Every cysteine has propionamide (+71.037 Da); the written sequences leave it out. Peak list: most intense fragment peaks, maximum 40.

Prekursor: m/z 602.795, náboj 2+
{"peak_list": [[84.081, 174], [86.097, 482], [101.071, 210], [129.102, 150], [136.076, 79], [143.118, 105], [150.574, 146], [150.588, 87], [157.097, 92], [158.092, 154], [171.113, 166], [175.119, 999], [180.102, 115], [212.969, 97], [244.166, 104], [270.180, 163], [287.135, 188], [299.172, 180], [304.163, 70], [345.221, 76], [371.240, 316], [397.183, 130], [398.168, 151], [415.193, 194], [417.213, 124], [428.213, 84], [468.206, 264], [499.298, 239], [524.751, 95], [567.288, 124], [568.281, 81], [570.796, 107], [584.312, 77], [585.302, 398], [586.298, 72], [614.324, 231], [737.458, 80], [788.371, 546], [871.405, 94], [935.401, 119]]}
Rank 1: VGLM[+15.9949]CDGAPVR
Probability correct: 99%
Mods: oxidation on M4 | Formula: C49H85N15O16S2 | Monoisotopic mass: 1203.5740 Da | Matched intensity: 60% | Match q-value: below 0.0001 | Protein: Aminomethyltransferase, mitochondrial (AMT, P25285) | Order not fixed by the main ion series: V1-G2, G7-A8, P9-V10
Identified fragments: 86.097 is immonium L/I | 129.102 is a(2) | 143.118 is internal GL-CO | 157.097 is b(2) | 158.092 is y(1)-NH3 | 171.113 is internal GL | 175.119 is y(1) | 270.180 is b(3) | 371.240 is y(3) | 417.213 is b(4) | 468.206 is y(8)²⁺ | 499.298 is y(5) | 524.751 is y(9)²⁺ | 570.796 is parent-CH4SO²⁺ | 614.324 is y(6) | 788.371 is y(7) | 871.405 is y(8)-CH4SO | 935.401 is y(8)

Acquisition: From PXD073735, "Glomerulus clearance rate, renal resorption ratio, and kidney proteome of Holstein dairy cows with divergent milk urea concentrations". Source organism: Bos taurus. Conditions of this sample: strain: German Holstein; material: kidney cortex and medulla; medium: total mixed ration, 15% crude protein. Digested with trypsin. MS/MS acquired on Q Exactive HF.